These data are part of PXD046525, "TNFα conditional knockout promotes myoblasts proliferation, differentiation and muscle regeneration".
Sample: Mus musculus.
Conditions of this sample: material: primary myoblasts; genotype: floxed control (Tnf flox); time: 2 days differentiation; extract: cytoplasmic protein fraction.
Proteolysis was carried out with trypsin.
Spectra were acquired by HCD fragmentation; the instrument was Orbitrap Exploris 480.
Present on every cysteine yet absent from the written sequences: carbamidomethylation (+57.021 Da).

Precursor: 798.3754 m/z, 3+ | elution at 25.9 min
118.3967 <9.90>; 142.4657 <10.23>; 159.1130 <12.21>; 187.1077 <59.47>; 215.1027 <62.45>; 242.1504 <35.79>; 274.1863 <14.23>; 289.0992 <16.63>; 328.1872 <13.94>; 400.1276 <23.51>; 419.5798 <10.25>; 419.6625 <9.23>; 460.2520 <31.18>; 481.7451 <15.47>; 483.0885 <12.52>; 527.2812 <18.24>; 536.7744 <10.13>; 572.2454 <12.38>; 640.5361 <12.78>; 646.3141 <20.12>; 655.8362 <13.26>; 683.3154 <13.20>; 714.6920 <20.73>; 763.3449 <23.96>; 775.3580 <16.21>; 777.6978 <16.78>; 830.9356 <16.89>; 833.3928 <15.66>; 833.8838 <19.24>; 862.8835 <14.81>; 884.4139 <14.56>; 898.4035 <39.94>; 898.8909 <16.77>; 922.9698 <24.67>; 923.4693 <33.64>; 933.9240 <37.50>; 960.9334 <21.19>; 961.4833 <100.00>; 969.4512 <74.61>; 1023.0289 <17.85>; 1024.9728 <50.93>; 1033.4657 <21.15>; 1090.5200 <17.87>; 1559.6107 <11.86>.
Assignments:
  274.1863 y2 +VR
  460.2520 y4 +GE
  646.3141 y6 +AN(+0.98)
  775.3580 y7 +E
  763.3449 y13^2+
  862.8835 y15^2+ +AQ
  898.4035 y16^2+ +A
  933.9240 y17^2+ +A
  969.4512 y18^2+ +A
  1033.4657 y19^2+ +Q
  215.1027 b2 +DV
  328.1872 b3 +L
  527.2812 b5 +QA
  960.9334 y18-17^2+
  1024.9728 y19-17^2+
  187.1077 a2
  242.1504 internal LQ
Peptide matches: {"DVLQAAAAQHQDQNQEAN(+0.98)GEVR": "98%"}
PTMs: deamidation on N18
Elemental formula: C96H153N33O39
Theoretical neutral mass: 2392.1003 Da
Precursor mass error: +1.7 ppm
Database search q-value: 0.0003
Neutral mass: 2392.104 Da
Order not shown by the fragments: D1-V2, A8-Q9, H10-Q15, A17-N18, G19-E20, V21-R22